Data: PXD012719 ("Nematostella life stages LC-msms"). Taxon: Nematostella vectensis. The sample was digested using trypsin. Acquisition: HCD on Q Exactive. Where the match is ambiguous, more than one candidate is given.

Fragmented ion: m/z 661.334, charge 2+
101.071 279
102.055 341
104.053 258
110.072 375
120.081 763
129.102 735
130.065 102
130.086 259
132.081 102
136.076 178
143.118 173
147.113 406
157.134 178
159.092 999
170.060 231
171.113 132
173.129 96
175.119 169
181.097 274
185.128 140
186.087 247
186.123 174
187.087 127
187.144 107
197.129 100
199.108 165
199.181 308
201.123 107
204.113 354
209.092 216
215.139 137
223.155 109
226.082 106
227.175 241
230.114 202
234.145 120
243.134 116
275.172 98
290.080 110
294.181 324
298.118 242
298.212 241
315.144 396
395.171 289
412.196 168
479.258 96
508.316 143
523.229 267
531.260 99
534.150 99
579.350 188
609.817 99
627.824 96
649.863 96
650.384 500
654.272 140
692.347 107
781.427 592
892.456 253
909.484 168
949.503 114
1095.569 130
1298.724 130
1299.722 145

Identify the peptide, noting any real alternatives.
EPWQMAATLFK, confident

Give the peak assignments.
[(159.092, "Imm-W"), (120.081, "Imm-F"), (129.102, "y1-18"), (781.427, "y7"), (650.384, "y6"), (147.113, "y1"), (315.144, "int. WQ"), (102.055, "a1"), (294.181, "y2"), (395.171, "b3-18"), (101.071, "Imm-Q"), (523.229, "b4-18"), (130.086, "y1-17"), (104.053, "Imm-M"), (892.456, "y8-17"), (209.092, "b2-18"), (579.350, "y5"), (412.196, "int. PWQ"), (909.484, "y8"), (199.108, "a2"), (508.316, "y4"), (654.272, "b5-18"), (215.139, "int. TL"), (1095.569, "y9"), (187.144, "int. TL-28"), (197.129, "int. TL-18")]

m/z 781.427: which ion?
m/z 781.427 is assigned as y7, that is, the last 7 residues (MAATLFK), charge 1+.

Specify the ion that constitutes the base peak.
The m/z 159.092 peak is Imm-W, meaning the immonium ion of tryptophan.